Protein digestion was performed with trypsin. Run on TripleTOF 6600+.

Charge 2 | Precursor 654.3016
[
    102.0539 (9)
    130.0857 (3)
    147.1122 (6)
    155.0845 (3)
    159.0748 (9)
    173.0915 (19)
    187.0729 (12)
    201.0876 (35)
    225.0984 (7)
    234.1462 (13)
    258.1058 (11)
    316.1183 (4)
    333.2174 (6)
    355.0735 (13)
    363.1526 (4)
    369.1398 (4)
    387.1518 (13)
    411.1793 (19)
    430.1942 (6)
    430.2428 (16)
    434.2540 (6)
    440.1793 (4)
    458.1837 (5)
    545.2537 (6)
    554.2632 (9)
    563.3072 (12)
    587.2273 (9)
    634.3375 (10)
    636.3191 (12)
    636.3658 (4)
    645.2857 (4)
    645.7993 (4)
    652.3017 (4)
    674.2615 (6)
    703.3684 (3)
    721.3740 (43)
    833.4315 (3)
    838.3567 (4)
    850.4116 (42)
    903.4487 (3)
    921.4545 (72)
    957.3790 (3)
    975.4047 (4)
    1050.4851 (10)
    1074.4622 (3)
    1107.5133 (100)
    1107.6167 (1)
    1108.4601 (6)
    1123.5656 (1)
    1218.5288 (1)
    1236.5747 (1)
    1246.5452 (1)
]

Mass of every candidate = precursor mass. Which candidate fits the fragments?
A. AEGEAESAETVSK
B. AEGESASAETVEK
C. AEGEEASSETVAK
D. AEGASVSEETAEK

Option A.

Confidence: firm
Fragment matches:
* 147.1122 = y1
* 234.1462 = y2
* 333.2174 = y3
* 434.2540 = y4
* 563.3072 = y5
* 634.3375 = y6
* 721.3740 = y7
* 850.4116 = y8
* 921.4545 = y9
* 1050.4851 = y10
* 1107.5133 = y11
* 554.2632 = y11²⁺
* 1236.5747 = y12
* 201.0876 = b2
* 258.1058 = b3
* 387.1518 = b4
* 458.1837 = b5
* 587.2273 = b6
* 674.2615 = b7
* 975.4047 = b10
* 1074.4622 = b11
* 130.0857 = y1-NH3
* 703.3684 = y7-H2O
* 903.4487 = y9-H2O
* 545.2537 = y11-H2O²⁺
* 1218.5288 = y12-H2O
* 369.1398 = b4-H2O
* 440.1793 = b5-H2O
* 957.3790 = b10-H2O
* 173.0915 = a2
* 430.1942 = a5
* 645.2857 = precursor-H2O²⁺
* 645.7993 = precursor-NH3²⁺
* 159.0748 = int SA
* 187.0729 = int EG
* 102.0539 = immonium E